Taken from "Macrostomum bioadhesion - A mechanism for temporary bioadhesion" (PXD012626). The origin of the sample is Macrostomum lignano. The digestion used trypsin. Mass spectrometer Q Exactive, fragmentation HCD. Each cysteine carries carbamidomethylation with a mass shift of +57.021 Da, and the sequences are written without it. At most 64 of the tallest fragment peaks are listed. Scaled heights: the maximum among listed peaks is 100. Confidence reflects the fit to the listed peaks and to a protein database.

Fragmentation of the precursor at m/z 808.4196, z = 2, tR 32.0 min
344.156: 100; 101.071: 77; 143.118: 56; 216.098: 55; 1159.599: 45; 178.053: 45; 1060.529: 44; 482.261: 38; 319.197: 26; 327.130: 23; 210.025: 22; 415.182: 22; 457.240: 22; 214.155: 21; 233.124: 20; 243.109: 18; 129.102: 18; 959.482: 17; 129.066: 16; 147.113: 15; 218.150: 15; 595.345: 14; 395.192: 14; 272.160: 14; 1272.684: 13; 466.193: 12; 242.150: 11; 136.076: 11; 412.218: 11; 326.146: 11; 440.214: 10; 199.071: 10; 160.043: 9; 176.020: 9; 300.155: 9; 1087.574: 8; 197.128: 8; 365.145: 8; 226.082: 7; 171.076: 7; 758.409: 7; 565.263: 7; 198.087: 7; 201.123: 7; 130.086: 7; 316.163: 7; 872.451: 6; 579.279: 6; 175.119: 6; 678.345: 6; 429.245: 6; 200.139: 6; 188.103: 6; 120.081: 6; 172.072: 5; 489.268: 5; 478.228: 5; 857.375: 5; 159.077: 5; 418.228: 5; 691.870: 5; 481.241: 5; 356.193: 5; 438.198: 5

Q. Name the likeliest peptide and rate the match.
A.
1) TNQIVTSNYIYTAK	0.99

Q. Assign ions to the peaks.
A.
  101.071 immonium Q
  129.102 y1-H2O
  130.086 y1-NH3
  136.076 immonium Y
  147.113 y1
  188.103 a2
  198.087 b2-H2O
  199.071 b2-NH3
  200.139 y2-H2O
  201.123 y2-NH3
  214.155 internal QI-CO
  216.098 b2
  218.150 y2
  242.150 internal QI
  243.109 internal NQ
  316.163 a3
  319.197 y3
  326.146 b3-H2O
  327.130 b3-NH3
  344.156 b3
  356.193 internal NQI
  365.145 internal SNY
  429.245 a4
  440.214 b4-NH3
  457.240 b4
  466.193 internal TSNY
  478.228 internal SNYI
  482.261 y4
  595.345 y5
  691.870 y12-H2O++
  758.409 y6
  872.451 y7
  959.482 y8
  1060.529 y9
  1159.599 y10
  1272.684 y11

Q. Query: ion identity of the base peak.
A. The ion b3 accounts for m/z 344.156: the first 3 residues (TNQ), charge 1+.

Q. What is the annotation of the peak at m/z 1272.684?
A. Peak m/z 1272.684 -> y11: the last 11 residues (IVTSNYIYTAK), charge 1+.

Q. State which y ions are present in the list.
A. y1, y2, y3, y4, y5, y6, y7, y8, y9, y10 and y11.